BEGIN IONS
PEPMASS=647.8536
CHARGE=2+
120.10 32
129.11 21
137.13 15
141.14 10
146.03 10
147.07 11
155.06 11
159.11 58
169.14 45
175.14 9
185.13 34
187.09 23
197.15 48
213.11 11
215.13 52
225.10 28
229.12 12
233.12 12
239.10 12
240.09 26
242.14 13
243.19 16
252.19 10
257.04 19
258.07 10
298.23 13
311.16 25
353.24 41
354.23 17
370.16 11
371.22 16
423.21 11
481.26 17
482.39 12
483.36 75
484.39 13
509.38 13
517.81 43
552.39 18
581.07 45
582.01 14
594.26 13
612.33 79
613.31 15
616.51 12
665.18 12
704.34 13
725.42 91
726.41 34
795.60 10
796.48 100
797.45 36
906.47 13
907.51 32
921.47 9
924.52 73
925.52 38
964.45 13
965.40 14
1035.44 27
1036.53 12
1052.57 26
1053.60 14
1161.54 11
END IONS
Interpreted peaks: 185.13 y1 | 215.13 a2 | 225.10 b2-18 | 243.19 b2 | 298.23 y2 | 353.24 b3-18 | 371.22 b3 | 481.26 b4-18 | 483.36 y4 | 484.39 y4+i | 612.33 y5 | 613.31 y5+i | 725.42 y6 | 726.41 y6+i | 796.48 y7 | 797.45 y7+i | 906.47 y8-18 | 907.51 y8-17 | 924.52 y8 | 925.52 y8+i | 1052.57 y9 | 1053.60 y9+i
Match: ELQQALEGQLR(+10)
Conf.: confident
Chemical formula: C48[13C]6H93N13[15N]4O19 | Precursor error: +0.8 ppm | Explained intensity: 52% | Bonds covered: 8 of 10 | Protein match: Differentially expressed in FDCP 6 homolog (DEF6, Q9H4E7) | Location: 391-401 | Protein's organism: Homo sapiens | Stretches of unproven order: E1-L2, G8-Q9

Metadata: This one is from Homo sapiens. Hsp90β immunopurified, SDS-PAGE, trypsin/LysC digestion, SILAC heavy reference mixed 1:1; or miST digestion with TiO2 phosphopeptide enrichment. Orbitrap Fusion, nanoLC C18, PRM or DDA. MS instrument: Orbitrap Fusion. Low-resolution MS/MS; allow 0.5 m/z on fragment masses.